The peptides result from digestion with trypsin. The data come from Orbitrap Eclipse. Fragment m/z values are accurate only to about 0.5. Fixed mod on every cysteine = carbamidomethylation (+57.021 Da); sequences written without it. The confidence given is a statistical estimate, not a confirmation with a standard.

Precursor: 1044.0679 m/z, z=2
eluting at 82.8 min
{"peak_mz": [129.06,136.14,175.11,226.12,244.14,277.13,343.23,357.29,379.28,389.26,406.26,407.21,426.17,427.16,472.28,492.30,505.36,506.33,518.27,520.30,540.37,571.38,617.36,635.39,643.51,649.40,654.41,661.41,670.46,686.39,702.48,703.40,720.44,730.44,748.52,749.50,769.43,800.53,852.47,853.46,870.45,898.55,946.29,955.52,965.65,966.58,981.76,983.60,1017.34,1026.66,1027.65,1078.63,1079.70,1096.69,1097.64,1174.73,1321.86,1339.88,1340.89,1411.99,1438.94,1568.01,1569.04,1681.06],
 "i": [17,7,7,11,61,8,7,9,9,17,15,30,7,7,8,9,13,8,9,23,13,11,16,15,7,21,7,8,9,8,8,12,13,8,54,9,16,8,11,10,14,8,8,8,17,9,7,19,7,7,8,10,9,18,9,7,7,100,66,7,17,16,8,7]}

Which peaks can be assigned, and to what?
357.29: y3 +IPK; 571.38: y5 +TI; 686.39: y6 +D; 800.53: y7 +N; 1339.88: y12; 670.46: y12(2+); 1438.94: y13 +V; 1568.01: y14 +E; 1681.06: y15 +I; 407.21: b3 +DKY; 520.30: b4 +I; 649.40: b5 +E; 748.52: b6 +V; 1174.73: b10; 129.06: y1-H2O; 1321.86: y12-H2O; 661.41: y12-H2O(2+); 389.26: b3-H2O; 730.44: b6-H2O; 1027.65: b9-H2O; 379.28: a3; 492.30: a4; 720.44: a6; 226.12: b2-H2O or y2-H2O; 244.14: b2 or y2; 136.14: imm. Y; 749.50: b6 13C; 1340.89: y12 13C; 1569.04: y14 13C

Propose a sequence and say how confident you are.
#1 DKYIEVPTVELNDTIIPK	0.99